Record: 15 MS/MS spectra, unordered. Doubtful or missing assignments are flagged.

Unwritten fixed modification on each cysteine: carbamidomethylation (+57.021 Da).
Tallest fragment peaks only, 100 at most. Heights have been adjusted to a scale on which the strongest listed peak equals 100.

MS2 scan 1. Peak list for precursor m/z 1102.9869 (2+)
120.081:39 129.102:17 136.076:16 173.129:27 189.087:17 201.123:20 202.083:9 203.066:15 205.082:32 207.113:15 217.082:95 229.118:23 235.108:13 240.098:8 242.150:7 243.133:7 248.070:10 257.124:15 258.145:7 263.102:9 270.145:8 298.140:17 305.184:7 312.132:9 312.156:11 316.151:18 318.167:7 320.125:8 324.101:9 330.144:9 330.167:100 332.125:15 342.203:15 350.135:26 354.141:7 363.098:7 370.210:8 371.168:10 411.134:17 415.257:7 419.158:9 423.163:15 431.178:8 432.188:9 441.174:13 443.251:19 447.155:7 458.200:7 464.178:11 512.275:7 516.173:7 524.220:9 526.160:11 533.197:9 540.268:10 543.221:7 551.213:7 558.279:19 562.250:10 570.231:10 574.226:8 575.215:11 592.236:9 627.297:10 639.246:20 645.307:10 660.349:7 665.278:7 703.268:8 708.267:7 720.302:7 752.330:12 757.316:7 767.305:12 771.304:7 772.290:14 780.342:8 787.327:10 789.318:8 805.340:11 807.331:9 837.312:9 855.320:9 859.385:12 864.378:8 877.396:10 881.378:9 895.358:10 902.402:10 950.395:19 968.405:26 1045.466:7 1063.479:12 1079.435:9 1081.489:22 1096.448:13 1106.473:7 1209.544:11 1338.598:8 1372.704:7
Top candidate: SELLDSCYLQQNSFDSIDA
P(correct): 0.99
Annotated peaks: 120.081: immonium F, 136.076: immonium Y, 189.087: a2, 205.082: y2, 217.082: b2, 298.140: int. LDS-H2O, 312.132: int. QNS-H2O, 312.156: b3-H2O, 316.151: int. LDS, 318.167: y3, 330.144: int. QNS, 330.167: b3, 332.125: int. SFD-H2O, 342.203: int. LLD, 350.135: int. SFD, 363.098: int. DSC, 370.210: int. LQQ, 371.168: int. QQN, 411.134: int. SCY, 415.257: a4, 431.178: int. DSID, 443.251: b4, 458.200: int. QQNS, 464.178: int. NSFD, 524.220: int. SCYL, 526.160: int. DSCY, 540.268: b5-H2O, 558.279: b5, 627.297: b6-H2O, 645.307: b6, 787.327: b7-H2O, 805.340: b7, 950.395: b8-H2O, 968.405: b8, 1063.479: b9-H2O, 1081.489: b9, 1106.473: y10-H2O, 1209.544: b10

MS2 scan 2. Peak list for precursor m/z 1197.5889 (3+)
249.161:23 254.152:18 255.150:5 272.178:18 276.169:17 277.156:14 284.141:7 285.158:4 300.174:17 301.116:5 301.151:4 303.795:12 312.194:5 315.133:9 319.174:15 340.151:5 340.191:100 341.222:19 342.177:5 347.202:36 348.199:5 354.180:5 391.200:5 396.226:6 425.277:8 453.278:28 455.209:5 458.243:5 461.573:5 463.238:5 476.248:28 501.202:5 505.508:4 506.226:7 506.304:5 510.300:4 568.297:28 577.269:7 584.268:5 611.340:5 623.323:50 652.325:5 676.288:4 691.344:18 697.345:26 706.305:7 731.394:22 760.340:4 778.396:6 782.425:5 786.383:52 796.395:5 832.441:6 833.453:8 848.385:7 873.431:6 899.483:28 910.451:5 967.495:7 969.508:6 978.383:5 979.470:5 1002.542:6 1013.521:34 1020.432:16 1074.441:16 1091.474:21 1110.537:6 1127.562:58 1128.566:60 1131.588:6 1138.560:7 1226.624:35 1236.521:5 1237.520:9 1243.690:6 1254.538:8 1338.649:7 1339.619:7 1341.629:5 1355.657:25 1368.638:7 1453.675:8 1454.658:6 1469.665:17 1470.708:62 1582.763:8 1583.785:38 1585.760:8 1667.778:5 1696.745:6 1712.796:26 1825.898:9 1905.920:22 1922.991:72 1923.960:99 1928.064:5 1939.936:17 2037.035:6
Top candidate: none found

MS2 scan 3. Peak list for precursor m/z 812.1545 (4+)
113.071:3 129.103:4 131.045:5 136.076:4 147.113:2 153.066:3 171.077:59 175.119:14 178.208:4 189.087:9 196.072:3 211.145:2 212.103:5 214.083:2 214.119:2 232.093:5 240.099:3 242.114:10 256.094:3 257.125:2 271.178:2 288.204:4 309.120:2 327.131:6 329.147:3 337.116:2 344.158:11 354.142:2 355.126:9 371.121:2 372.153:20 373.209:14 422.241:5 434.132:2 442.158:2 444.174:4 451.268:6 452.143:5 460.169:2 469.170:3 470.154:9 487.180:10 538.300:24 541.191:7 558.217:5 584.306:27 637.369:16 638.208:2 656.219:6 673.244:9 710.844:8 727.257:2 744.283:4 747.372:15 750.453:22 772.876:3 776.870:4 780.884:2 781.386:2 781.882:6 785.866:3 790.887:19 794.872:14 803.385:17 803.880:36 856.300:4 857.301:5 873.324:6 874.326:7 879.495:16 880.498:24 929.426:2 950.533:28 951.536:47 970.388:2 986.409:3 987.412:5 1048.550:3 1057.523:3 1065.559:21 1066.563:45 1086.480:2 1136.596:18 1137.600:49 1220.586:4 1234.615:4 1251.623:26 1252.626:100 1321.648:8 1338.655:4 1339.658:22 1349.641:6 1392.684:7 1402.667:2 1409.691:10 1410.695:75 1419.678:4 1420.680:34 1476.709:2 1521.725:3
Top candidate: unknown

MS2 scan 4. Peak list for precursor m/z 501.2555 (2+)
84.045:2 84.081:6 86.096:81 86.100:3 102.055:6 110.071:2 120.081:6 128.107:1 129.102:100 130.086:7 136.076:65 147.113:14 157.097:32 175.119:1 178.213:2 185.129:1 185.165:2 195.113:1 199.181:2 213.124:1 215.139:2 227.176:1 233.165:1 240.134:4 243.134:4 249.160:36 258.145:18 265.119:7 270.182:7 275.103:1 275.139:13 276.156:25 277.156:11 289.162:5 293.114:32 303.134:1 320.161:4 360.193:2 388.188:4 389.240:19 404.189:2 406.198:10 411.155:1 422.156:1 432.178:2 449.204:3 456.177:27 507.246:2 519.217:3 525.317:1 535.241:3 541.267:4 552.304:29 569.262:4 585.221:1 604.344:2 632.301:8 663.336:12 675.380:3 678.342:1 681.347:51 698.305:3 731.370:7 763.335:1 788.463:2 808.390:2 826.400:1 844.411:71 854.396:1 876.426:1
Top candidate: [Acetyl]-LYEYIEK via the M+2 peak
P(correct): 0.90
Annotated peaks: 84.045: immonium E-H2O, 84.081: immonium K-NH3, 86.096: immonium L/I, 102.055: immonium E, 128.107: a1, 129.102: y1-H2O, 130.086: y1-NH3, 136.076: immonium Y, 147.113: y1, 215.139: int. IE-CO, 243.134: int. IE, 249.160: int. YI-CO, 258.145: y2-H2O, 265.119: int. YE-CO, 275.103: int. YE-H2O, 276.156: y2, 277.156: int. YI, 293.114: int. YE, 388.188: int. EYI-H2O, 389.240: y3, 406.198: int. EYI, 456.177: int. YEY, 535.241: int. EYIE, 552.304: y4, 569.262: int. YEYI, 663.336: y5-H2O, 681.347: y5, 826.400: y6-H2O, 844.411: y6

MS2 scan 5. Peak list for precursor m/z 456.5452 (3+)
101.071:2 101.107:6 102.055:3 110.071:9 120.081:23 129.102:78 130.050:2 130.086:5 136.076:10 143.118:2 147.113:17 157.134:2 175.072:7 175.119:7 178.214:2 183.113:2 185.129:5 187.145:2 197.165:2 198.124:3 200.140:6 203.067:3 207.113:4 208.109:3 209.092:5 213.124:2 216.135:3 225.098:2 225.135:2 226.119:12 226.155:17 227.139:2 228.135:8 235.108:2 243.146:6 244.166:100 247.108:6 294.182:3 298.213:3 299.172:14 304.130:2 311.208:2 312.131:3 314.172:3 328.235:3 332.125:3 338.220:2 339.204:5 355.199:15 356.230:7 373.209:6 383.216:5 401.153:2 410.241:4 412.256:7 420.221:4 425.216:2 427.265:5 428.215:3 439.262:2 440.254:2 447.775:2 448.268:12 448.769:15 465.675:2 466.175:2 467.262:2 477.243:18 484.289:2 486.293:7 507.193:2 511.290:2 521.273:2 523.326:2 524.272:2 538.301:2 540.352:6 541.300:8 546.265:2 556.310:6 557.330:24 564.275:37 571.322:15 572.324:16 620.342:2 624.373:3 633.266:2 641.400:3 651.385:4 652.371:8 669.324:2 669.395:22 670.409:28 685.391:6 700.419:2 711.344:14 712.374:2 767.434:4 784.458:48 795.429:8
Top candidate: unidentified

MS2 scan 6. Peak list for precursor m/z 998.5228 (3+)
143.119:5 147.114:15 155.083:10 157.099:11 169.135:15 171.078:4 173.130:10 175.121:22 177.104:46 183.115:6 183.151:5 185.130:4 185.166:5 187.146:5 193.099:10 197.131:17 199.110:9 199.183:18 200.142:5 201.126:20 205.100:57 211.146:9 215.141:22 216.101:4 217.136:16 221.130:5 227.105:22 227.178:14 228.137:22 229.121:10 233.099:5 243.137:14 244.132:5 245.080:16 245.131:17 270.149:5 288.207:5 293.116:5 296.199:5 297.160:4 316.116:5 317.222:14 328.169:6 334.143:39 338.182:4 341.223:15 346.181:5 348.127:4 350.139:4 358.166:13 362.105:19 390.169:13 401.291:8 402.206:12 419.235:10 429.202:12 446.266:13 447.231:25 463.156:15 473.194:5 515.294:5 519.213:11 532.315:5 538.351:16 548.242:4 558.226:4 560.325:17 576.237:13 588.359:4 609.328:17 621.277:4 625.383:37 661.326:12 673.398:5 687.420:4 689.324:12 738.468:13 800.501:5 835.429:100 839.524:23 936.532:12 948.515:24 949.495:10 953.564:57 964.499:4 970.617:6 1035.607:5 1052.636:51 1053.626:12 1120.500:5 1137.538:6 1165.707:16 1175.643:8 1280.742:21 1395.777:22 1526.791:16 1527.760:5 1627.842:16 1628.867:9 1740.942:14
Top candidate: [Acetyl]-KFGFDDLTTSVLTMDDIVNTISHLLR
P(correct): 0.99
Annotated peaks: 143.119: a1, 175.121: y1, 288.207: y2, 328.169: int. LTM-H2O, 338.182: int. ISH, 346.181: int. LTM, 348.127: int. TMD, 362.105: int. MDD, 401.291: y3, 463.156: int. TMDD, 538.351: y4, 625.383: y5, 738.468: y6, 839.524: y7, 936.532: y8-NH3, 953.564: y8, 1035.607: y9-NH3, 1052.636: y9, 1053.626: y9 isotope, 1137.538: b10-NH3, 1165.707: y10, 1280.742: y11, 1395.777: y12, 1526.791: y13, 1627.842: y14, 1628.867: y14 isotope, 1740.942: y15

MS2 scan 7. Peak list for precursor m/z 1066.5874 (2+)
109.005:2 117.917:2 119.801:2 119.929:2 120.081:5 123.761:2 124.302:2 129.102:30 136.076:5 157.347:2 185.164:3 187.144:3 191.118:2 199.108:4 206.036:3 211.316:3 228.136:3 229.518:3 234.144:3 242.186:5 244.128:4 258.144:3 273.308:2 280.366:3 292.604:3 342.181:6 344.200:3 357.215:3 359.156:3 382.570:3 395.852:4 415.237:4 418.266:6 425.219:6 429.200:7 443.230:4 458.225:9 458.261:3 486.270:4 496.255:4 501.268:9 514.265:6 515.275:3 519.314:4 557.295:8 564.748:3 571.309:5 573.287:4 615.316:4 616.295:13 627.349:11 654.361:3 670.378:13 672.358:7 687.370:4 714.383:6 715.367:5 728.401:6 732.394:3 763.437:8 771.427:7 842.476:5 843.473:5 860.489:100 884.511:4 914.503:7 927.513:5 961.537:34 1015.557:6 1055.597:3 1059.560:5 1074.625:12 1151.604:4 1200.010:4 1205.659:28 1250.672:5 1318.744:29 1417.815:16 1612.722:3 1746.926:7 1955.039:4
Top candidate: [Acetyl]-TLKDDVVIMITPPFTALSK via the M+1 peak
P(correct): 0.98
Annotated peaks: 120.081: immonium F, 129.102: y1-H2O, 199.108: int. TP, 234.144: y2, 242.186: int. LK, 244.128: int. KD, 342.181: int. PPF, 344.200: int. VIM, 357.215: int. LKD, 359.156: int. KDD, 418.266: y4, 429.200: int. DDVV, 443.230: int. MITP, 458.225: int. KDDV, 514.265: int. PPFTA, 515.275: int. PPFTA isotope, 519.314: y5, 627.349: b11-H2O²⁺, 763.437: y7, 842.476: y8-H2O, 843.473: y8-H2O isotope, 860.489: y8, 961.537: y9, 1074.625: y10, 1205.659: y11, 1318.744: y12, 1417.815: y13, 1746.926: y16

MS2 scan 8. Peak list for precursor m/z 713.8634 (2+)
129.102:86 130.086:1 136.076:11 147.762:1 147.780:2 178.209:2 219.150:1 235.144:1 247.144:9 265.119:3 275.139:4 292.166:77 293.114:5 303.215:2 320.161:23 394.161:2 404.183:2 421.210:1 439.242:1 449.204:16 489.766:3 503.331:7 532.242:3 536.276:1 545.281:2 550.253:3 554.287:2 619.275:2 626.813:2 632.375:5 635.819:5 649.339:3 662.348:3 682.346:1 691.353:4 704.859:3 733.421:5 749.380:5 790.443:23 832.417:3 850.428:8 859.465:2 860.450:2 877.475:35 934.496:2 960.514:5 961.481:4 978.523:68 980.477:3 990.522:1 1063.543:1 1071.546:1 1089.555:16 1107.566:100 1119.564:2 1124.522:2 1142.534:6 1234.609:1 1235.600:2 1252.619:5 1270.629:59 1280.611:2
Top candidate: no confident match

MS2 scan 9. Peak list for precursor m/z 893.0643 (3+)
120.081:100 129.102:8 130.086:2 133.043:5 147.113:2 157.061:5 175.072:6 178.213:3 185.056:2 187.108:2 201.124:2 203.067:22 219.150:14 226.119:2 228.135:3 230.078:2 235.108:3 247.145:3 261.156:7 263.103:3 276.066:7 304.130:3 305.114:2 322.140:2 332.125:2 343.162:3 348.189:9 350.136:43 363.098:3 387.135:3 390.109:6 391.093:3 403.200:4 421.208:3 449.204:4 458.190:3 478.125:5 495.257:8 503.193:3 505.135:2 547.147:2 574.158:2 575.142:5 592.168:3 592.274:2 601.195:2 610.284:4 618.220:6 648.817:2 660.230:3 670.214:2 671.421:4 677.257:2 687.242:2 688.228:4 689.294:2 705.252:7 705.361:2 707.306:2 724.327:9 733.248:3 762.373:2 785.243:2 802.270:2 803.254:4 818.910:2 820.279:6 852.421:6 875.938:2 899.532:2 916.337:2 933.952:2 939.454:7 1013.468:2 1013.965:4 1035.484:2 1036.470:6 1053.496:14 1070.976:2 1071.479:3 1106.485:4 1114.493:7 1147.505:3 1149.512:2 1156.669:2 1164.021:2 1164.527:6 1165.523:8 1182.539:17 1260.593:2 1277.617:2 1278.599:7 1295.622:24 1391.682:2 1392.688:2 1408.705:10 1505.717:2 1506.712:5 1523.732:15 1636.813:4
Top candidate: SDFVSDCDNLDILENSKNDFSNK via the M+1 peak
P(correct): 0.99
Annotated peaks: 120.081: immonium F, 129.102: y1-H2O, 130.086: y1-NH3, 133.043: immonium C(cam), 147.113: y1, 175.072: a2, 185.056: b2-H2O, 187.108: int. VS, 203.067: b2, 219.150: int. FV-CO, 228.135: int. NL, 230.078: int. DN, 235.108: int. FS, 247.145: int. FV, 261.156: y2, 263.103: int. DF, 276.066: int. DC, 322.140: a3, 332.125: b3-H2O, 343.162: int. DNL, 348.189: y3, 350.136: b3, 363.098: int. SDC, 390.109: int. CDN, 391.093: int. DCD, 421.208: a4, 449.204: b4, 458.190: int. DNLD, 478.125: int. SDCD, 495.257: y4, 503.193: int. CDNL, 505.135: int. DCDN, 592.274: y5-H2O, 610.284: y5, 707.306: y6-NH3, 724.327: y6, 762.373: y13²⁺, 818.910: y14²⁺, 852.421: y7, 875.938: y15²⁺, 939.454: y8, 1013.468: y17²⁺, 1013.965: y17²⁺ isotope, 1035.484: y9-H2O, 1036.470: y9-NH3, 1053.496: y9, 1070.976: y18²⁺, 1071.479: y18²⁺ isotope, 1114.493: y19²⁺, 1164.021: y20²⁺, 1164.527: y10-H2O, 1165.523: y10-NH3, 1182.539: y10, 1277.617: y11-H2O, 1278.599: y11-NH3, 1295.622: y11, 1391.682: y12-NH3, 1392.688: y12-NH3 isotope, 1408.705: y12, 1505.717: y13-H2O, 1506.712: y13-NH3, 1523.732: y13, 1636.813: y14

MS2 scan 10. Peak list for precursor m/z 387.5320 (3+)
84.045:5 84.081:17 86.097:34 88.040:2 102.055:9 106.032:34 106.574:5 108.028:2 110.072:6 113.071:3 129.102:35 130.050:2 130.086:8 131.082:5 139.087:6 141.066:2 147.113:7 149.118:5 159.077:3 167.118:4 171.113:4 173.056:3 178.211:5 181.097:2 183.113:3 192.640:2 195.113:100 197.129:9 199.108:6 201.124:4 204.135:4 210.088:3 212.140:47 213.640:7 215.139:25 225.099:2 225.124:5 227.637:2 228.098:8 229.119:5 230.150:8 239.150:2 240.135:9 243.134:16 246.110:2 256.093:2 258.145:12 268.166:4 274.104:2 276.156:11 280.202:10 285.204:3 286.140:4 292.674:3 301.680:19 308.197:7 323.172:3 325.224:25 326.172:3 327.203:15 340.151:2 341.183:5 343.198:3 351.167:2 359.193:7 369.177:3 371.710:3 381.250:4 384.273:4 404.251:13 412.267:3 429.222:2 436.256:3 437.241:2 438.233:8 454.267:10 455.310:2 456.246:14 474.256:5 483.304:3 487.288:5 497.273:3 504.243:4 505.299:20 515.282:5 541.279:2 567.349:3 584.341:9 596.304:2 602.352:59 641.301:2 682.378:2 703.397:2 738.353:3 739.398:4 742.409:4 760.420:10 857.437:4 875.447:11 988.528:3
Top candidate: [Acetyl]-ELDGTPTKEK via the M+1 peak
P(correct): 0.90
Annotated peaks: 84.045: immonium E-H2O, 84.081: immonium K-NH3, 86.097: immonium L/I, 88.040: immonium D, 102.055: immonium E, 129.102: y1-H2O, 130.086: y1-NH3, 147.113: y1, 256.093: int. DGT-H2O, 258.145: y2-H2O, 274.104: int. DGT, 276.156: y2, 286.140: int. LDG, 292.674: y5-H2O²⁺, 301.680: y5²⁺, 327.203: int. PTK, 341.183: int. TKE-H2O, 343.198: y6-H2O²⁺, 359.193: int. TKE, 371.710: y7-H2O²⁺, 404.251: y3, 429.222: y8-H2O²⁺, 456.246: int. PTKE, 487.288: y4-H2O, 505.299: y4, 584.341: y5-H2O, 602.352: y5, 703.397: y6, 742.409: y7-H2O, 760.420: y7, 857.437: y8-H2O, 875.447: y8, 988.528: y9

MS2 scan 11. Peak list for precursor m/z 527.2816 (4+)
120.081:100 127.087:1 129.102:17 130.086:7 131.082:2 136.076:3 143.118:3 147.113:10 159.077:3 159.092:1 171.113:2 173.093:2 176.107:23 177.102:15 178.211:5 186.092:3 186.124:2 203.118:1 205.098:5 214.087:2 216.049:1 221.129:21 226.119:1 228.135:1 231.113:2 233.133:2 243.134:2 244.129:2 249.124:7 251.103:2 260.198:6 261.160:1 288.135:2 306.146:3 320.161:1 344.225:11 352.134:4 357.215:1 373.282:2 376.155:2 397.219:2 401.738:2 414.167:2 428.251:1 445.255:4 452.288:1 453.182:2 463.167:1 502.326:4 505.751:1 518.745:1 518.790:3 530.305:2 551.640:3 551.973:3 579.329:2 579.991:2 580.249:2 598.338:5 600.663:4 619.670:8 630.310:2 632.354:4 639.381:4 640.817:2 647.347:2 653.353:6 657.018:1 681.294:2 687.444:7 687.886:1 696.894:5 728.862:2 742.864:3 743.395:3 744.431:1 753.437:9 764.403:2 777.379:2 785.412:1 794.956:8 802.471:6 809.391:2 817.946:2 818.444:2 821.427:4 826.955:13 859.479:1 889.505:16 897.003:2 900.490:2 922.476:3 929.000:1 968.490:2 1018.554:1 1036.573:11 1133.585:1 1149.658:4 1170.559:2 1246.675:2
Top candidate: FTGFM[Oxidation]LDKLFSDGKEIIK via the M+1 peak
P(correct): 0.99
Annotated peaks: 120.081: immonium F, 129.102: y1-H2O, 130.086: y1-NH3, 131.082: int. TG-CO, 147.113: y1, 159.077: int. TG, 177.102: int. GF-CO, 186.124: int. GK, 205.098: int. GF, 221.129: a2, 231.113: b2-H2O, 243.134: int. EI, 244.129: int. DK, 249.124: b2, 260.198: y2, 261.160: int. LF, 288.135: b3-H2O, 306.146: b3, 344.225: y6²⁺, 352.134: int. GFM[Oxidation], 357.215: int. LDK, 373.282: y3, 376.155: int. M[Oxidation]LD, 401.738: y7²⁺, 428.251: int. GKEI, 445.255: y8²⁺, 453.182: int. TGFM[Oxidation], 502.326: y4, 518.790: y9²⁺, 551.640: y14³⁺, 551.973: y14³⁺ isotope, 600.663: y15³⁺, 619.670: y16³⁺, 639.381: y11²⁺, 653.353: y17³⁺, 687.444: y6, 687.886: y12-H2O²⁺, 696.894: y12²⁺, 744.431: y13-H2O²⁺, 753.437: y13²⁺, 794.956: y14-CH4SO²⁺, 802.471: y7, 817.946: y14-H2O²⁺, 818.444: y14-NH3²⁺, 826.955: y14²⁺, 889.505: y8, 897.003: y16-CH4SO²⁺, 900.490: y15²⁺, 929.000: y16²⁺, 1018.554: y9-H2O, 1036.573: y9, 1149.658: y10

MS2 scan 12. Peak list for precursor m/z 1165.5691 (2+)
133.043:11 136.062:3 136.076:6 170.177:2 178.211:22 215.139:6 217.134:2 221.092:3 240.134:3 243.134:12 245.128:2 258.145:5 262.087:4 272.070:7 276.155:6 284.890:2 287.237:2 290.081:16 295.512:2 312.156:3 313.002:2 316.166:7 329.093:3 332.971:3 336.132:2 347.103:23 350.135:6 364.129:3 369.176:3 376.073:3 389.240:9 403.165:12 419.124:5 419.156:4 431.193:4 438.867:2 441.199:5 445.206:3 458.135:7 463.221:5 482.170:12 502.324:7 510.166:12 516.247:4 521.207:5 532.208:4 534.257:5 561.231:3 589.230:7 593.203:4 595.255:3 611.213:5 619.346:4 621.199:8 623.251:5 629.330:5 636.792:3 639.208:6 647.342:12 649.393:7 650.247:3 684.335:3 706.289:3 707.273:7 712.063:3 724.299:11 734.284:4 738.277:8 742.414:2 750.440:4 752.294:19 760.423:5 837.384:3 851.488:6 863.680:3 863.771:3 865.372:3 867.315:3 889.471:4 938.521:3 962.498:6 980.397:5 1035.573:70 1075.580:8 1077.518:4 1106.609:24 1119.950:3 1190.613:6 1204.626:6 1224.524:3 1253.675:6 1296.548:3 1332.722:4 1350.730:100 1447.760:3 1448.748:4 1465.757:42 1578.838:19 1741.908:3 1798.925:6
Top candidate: LECEGYIDPFAPSTTFLIEK
P(correct): 0.99
Annotated peaks: 133.043: immonium C(cam), 136.076: immonium Y, 215.139: a2, 217.134: int. PF-CO, 221.092: int. GY, 243.134: b2, 245.128: int. PF, 258.145: y2-H2O, 262.087: int. EC-CO, 272.070: int. EC-H2O, 276.155: y2, 290.081: int. EC, 316.166: int. PFA, 329.093: int. CEG-H2O, 347.103: int. CEG, 350.135: int. EGY, 389.240: y3, 403.165: b3, 419.124: int. ECE, 431.193: int. DPFA, 463.221: int. EGYI, 502.324: y4, 510.166: int. CEGY, 532.208: b4, 534.257: int. PSTTF, 561.231: a5, 589.230: b5, 647.342: int. PSTTFL, 649.393: y5, 724.299: a6, 734.284: b6-H2O, 750.440: y6, 752.294: b6, 837.384: a7, 851.488: y7, 865.372: b7, 938.521: y8, 980.397: b8, 1035.573: y9, 1106.609: y10, 1224.524: b10, 1253.675: y11, 1332.722: y12-H2O, 1350.730: y12, 1447.760: y13-H2O, 1448.748: y13-H2O isotope, 1465.757: y13, 1578.838: y14, 1741.908: y15, 1798.925: y16

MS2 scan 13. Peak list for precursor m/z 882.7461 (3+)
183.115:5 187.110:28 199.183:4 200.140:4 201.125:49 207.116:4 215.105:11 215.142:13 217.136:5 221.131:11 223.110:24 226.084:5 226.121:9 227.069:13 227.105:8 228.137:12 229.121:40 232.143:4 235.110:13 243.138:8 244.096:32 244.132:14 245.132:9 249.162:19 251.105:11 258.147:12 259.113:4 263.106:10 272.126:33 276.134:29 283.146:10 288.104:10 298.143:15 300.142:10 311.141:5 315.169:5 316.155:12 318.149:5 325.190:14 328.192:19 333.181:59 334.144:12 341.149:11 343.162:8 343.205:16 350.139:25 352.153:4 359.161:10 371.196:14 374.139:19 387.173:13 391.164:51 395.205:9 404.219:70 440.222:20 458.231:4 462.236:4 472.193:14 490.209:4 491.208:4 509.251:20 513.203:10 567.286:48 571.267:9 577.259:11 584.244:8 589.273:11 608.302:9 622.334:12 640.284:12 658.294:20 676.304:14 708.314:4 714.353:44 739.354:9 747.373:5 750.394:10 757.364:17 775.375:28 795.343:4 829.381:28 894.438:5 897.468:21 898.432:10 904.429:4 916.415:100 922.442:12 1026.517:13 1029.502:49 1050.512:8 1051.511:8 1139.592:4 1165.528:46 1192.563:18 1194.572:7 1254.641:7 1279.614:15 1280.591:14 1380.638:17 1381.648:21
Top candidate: VN[Deamidated]GVSMSVFQDVTSYISDFYAGEK via the M+2 peak
P(correct): 0.98
Annotated peaks: 183.115: int. VT-H2O, 187.110: a2, 201.125: int. VT, 207.116: int. YA-CO, 215.105: b2, 223.110: int. SY-CO, 235.110: int. YA, 244.096: int. QD, 244.132: a3, 251.105: int. SY, 258.147: y2-H2O, 263.106: int. DF, 272.126: b3, 276.134: int. FQ, 283.146: int. FY-CO, 300.142: int. VSM-H2O, 311.141: int. FY, 315.169: y3-H2O, 316.155: y3-NH3, 318.149: int. VSM, 333.181: y3, 334.144: int. TSY-H2O, 343.162: int. QDV, 343.205: a4, 350.139: int. SDF, 352.153: int. TSY, 359.161: int. N[Deamidated]GVS, 371.196: b4, 391.164: int. FQD, 404.219: y4, 440.222: b5-H2O, 458.231: b5, 462.236: int. SVFQ, 513.203: int. SDFY, 567.286: y5, 571.267: b6-H2O, 589.273: b6, 658.294: b7-H2O, 676.304: b7, 714.353: y6, 747.373: a8, 757.364: b8-H2O, 775.375: b8, 829.381: y7, 894.438: a9, 904.429: b9-H2O, 916.415: y8, 922.442: b9, 1029.502: y9, 1050.512: b10, 1051.511: b10 isotope, 1165.528: b11, 1192.563: y10, 1279.614: y11, 1380.638: y12, 1381.648: y12 isotope

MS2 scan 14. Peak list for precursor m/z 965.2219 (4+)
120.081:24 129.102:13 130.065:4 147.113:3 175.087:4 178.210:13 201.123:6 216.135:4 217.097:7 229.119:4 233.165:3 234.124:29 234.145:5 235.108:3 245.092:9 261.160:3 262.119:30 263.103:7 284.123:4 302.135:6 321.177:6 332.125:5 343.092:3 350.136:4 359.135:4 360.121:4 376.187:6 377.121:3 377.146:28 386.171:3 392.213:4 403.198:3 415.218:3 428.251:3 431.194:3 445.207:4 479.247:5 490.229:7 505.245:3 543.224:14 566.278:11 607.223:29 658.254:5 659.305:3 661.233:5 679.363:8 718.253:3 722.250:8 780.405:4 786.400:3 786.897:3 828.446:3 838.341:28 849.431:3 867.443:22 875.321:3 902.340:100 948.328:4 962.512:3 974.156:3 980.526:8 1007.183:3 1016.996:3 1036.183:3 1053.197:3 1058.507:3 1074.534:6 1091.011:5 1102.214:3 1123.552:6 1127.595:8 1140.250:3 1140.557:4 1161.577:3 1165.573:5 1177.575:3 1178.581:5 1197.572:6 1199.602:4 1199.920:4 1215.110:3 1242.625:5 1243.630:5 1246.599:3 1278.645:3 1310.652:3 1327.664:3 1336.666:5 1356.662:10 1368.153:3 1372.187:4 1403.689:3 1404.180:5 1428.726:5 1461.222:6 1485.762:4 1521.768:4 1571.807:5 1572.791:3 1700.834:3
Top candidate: NFDLFDSVIADKVNVM[Oxidation]GQFESKNDFISTLSSASSK via the M+1 peak
P(correct): 0.90
Annotated peaks: 120.081: immonium F, 129.102: y1-H2O, 147.113: y1, 216.135: y2-H2O, 234.124: a2, 234.145: y2, 245.092: b2-NH3, 262.119: b2, 284.123: int. DSV-H2O, 302.135: int. DSV, 321.177: y3, 332.125: int. FDS-H2O, 350.136: int. FDS, 359.135: b3-H2O, 360.121: b3-NH3, 376.187: int. FDL, 377.146: b3, 392.213: y4, 415.218: int. DSVI, 428.251: int. IADK, 445.207: int. SKND, 479.247: y5, 490.229: b4, 505.245: int. KNDF, 566.278: y6, 679.363: y7, 780.405: y8, 786.400: y15²⁺, 786.897: y15²⁺ isotope, 849.431: y9-H2O, 867.443: y9, 962.512: y10-H2O, 980.526: y10, 1016.996: y19²⁺, 1127.595: y11, 1242.625: y12, 1243.630: y12 isotope, 1246.599: y23²⁺, 1278.645: y24-CH4SO²⁺, 1310.652: y24²⁺, 1356.662: y13, 1368.153: y25²⁺, 1403.689: y26²⁺, 1404.180: y26²⁺ isotope, 1700.834: y16

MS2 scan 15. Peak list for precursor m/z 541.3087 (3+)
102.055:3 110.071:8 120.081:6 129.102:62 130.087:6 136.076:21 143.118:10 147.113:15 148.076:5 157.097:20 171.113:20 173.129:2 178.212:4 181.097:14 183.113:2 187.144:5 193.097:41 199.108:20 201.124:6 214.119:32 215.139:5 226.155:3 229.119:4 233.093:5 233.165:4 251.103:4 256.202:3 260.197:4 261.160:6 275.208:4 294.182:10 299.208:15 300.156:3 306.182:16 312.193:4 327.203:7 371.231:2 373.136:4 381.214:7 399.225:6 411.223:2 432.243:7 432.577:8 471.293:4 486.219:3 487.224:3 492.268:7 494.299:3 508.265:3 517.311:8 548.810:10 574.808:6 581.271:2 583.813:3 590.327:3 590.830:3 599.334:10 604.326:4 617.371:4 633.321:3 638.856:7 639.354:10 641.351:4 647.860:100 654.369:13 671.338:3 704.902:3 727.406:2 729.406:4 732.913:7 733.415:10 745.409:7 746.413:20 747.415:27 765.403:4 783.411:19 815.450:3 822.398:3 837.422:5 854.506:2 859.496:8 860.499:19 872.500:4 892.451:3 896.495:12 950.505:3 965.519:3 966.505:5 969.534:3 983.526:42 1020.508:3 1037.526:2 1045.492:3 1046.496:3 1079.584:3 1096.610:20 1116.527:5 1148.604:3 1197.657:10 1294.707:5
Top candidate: [Acetyl]-IGIPTISIEHNQKK via the M+2 peak
P(correct): 0.90
Annotated peaks: 102.055: immonium E, 110.071: immonium H, 129.102: y1-H2O, 130.087: y1-NH3, 147.113: y1, 275.208: y2, 294.182: int. IPT-H2O, 312.193: int. IPT, 399.225: int. PTIS, 432.243: y11³⁺, 432.577: y11³⁺ isotope, 492.268: y8²⁺, 508.265: int. HNQK, 517.311: y4, 548.810: y9²⁺, 590.327: y10-H2O²⁺, 590.830: y10-H2O²⁺ isotope, 599.334: y10²⁺, 638.856: y11-H2O²⁺, 639.354: y11-H2O²⁺ isotope, 641.351: int. PTISIE, 647.860: y11²⁺, 654.369: y5, 732.913: y13²⁺, 733.415: y13²⁺ isotope, 765.403: y6-H2O, 783.411: y6, 896.495: y7, 965.519: y8-H2O, 966.505: y8-NH3, 983.526: y8, 1079.584: y9-NH3, 1096.610: y9, 1197.657: y10, 1294.707: y11

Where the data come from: Biological source: Borreliella burgdorferi.